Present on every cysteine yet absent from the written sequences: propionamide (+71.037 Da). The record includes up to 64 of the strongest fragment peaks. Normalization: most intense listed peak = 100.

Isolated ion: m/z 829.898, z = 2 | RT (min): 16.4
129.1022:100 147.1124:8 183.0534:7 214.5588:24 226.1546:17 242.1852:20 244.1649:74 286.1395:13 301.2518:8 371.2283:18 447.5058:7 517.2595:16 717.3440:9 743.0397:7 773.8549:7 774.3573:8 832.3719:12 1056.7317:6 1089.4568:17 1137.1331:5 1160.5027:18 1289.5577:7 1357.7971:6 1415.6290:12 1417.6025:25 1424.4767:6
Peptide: IKEQAEQDAESGEPK - 0.99
Mods: none | Elemental formula: C68H111N19O29 | Calculated mass: 1657.7795 Da | Bond coverage: 9 of 14 | Protein match: Uncharacterized protein (PANT1444_LOCUS14244, A0A7S0EXL1) | Position in protein: 54-68 | Residues the ladder does not order: I1-K2, E6-Q7, A9-E10, S11-E13
Peak identities: 147.1124 (y1), 244.1649 (y2), 517.2595 (y5), 717.3440 (y7), 832.3719 (y8), 1089.4568 (y10), 1160.5027 (y11), 1417.6025 (y13), 242.1852 (b2), 371.2283 (b3), 1415.6290 (b13), 129.1022 (y1-H2O), 226.1546 (y2-H2O)

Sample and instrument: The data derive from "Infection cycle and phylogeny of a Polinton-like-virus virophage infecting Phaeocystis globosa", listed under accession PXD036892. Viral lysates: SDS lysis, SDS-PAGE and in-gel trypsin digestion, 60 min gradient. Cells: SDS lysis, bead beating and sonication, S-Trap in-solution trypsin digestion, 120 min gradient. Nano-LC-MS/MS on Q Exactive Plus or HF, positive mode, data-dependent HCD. Enzyme used for proteolysis: trypsin. Fragment ions were generated by HCD.